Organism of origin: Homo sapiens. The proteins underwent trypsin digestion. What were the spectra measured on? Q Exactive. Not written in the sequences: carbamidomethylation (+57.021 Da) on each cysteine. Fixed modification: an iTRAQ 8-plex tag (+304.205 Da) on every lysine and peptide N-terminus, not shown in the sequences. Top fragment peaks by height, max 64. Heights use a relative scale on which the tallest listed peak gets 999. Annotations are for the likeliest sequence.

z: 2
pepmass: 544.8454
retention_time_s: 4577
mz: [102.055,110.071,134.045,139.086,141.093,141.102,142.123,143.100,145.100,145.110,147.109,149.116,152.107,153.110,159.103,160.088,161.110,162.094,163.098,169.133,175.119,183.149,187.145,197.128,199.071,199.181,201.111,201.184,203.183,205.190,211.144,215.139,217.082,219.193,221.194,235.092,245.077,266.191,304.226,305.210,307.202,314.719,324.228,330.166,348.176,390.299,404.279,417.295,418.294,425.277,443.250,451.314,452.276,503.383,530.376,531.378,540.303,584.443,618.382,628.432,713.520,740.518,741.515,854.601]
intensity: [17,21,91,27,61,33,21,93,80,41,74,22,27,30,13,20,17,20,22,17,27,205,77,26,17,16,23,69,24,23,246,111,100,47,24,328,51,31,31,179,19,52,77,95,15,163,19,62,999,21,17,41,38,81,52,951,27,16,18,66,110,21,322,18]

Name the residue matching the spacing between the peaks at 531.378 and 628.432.
The gap equals 97.054 and corresponds to proline (P), which has a residue mass of 97.053.

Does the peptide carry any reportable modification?
The answer is no.

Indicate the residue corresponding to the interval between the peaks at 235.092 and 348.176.
Spacing 113.084 -> leucine or isoleucine (L/I), residue mass 113.084.

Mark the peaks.
mz,ion
134.045,y1 +D
235.092,y2 +T
348.176,y3 +L
418.294,b1 +I
531.378,b2 +I
628.432,b3 +P
741.515,b4 +L
854.601,b5 +L
217.082,y2-H2O
330.166,y3-H2O
443.250,y4-H2O
540.303,y5-H2O
390.299,a1
503.383,a2
713.520,a4
183.149,internal IP-CO
187.145,internal LT-CO
197.128,internal LT-H2O
211.144,internal IP
215.139,internal LT
324.228,internal IPL
425.277,internal PLLT
305.210,intact tag

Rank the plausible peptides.
1. IIPLLTD (0.98)

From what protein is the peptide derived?
Epoxide hydrolase 1 (EPHX1, P07099), residues 160 to 166 (not unique: other genes encoding it, 1).